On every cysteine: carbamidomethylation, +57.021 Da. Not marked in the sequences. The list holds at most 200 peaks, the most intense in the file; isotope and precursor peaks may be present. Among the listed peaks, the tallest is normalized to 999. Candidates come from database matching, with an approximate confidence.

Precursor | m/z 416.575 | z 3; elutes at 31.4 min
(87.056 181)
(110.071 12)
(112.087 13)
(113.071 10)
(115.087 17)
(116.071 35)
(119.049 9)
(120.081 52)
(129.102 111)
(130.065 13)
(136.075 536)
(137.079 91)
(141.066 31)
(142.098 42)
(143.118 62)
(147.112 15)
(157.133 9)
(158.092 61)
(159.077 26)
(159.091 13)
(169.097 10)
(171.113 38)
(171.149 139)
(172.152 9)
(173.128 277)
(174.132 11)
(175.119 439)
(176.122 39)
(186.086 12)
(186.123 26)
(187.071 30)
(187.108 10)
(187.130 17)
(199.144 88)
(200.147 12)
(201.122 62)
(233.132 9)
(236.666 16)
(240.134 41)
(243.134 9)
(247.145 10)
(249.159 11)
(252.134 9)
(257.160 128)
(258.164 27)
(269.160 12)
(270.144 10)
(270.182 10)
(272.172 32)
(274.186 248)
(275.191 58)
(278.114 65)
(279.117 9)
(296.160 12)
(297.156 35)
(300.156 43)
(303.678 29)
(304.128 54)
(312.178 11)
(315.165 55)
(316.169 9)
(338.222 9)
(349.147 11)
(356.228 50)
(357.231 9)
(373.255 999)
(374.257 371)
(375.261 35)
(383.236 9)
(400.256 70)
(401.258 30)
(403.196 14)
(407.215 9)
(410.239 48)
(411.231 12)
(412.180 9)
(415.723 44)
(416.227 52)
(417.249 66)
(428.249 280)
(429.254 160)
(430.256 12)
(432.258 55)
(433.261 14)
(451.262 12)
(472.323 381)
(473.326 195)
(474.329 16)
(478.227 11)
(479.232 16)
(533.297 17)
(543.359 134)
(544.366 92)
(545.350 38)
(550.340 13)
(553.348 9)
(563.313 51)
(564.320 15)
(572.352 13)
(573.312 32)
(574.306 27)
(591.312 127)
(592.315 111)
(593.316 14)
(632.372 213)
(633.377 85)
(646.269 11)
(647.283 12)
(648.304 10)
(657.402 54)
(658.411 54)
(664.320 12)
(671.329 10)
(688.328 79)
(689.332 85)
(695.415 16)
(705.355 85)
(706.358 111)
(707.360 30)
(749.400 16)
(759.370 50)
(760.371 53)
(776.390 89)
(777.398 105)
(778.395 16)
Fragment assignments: 175.119 -> y1 +R | 274.186 -> y2 +V | 373.255 -> y3 +V | 187.130 -> y3(2+) | 472.323 -> y4 +V | 236.666 -> y4(2+) | 543.359 -> y5 +A | 657.402 -> y6 +N | 186.123 -> b2 +KG | 315.165 -> b3 +E | 428.249 -> b4 +I | 591.312 -> b5 +Y | 296.160 -> b5(2+) | 705.355 -> b6 +N | 776.390 -> b7 +A | 158.092 -> y1-17 | 257.160 -> y2-17 | 356.228 -> y3-17 | 169.097 -> b2-17 | 297.156 -> b3-18 | 410.239 -> b4-18 | 688.328 -> b6-17 | 759.370 -> b7-17 | 400.256 -> a4 | 563.313 -> a5 | 143.118 -> int(AV-28) | 159.077 -> int(GE-28) | 171.113 -> int(AV) | 171.149 -> int(VV-28) | 186.086 -> int(NA) | 187.071 -> int(GE) | 199.144 -> int(VV) | 243.134 -> int(EI) | 270.182 -> int(AVV) | 278.114 -> int(YN) | 300.156 -> int(GEI) | 349.147 -> int(YNA) | 87.056 -> imm. N | 112.087 -> imm. R-17 | 136.075 -> imm. Y | 137.079 -> imm. Y isotope | 172.152 -> int(VV-28) isotope | 176.122 -> y1 isotope | 200.147 -> int(VV) isotope | 258.164 -> y2-17 isotope | 275.191 -> y2 isotope | 279.117 -> int(YN) isotope | 316.169 -> b3 isotope | 357.231 -> y3-17 isotope | 374.257 -> y3 isotope | 375.261 -> y3 2nd isotope | 401.258 -> a4 isotope | 429.254 -> b4 isotope | 430.256 -> b4 2nd isotope | 473.326 -> y4 isotope | 474.329 -> y4 2nd isotope | 544.366 -> y5 isotope | 564.320 -> a5 isotope
Possible identities:
1) KGEIYNAVVVR (99%)
PTMs: none | Share of listed intensity explained: 71% | Backbone bonds with an ion: 9 of 10 | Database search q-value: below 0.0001 | Observed mass: 1246.703 Da | Order not shown by the fragments: K1-G2

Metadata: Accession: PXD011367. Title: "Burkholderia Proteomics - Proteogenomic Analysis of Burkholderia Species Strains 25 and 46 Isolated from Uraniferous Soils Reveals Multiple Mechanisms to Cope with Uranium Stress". Species of origin: Burkholderia sp. H5.7(2011). Conditions of this sample: strain: SRS-46; genome: SAMN08567954; material: cells; treatment: untreated (no uranium); dose: 0 µM uranium; time: 1 day; medium: 4 M medium with 0.04% yeast extract. Digestion protease: trypsin. MS instrument: Q Exactive.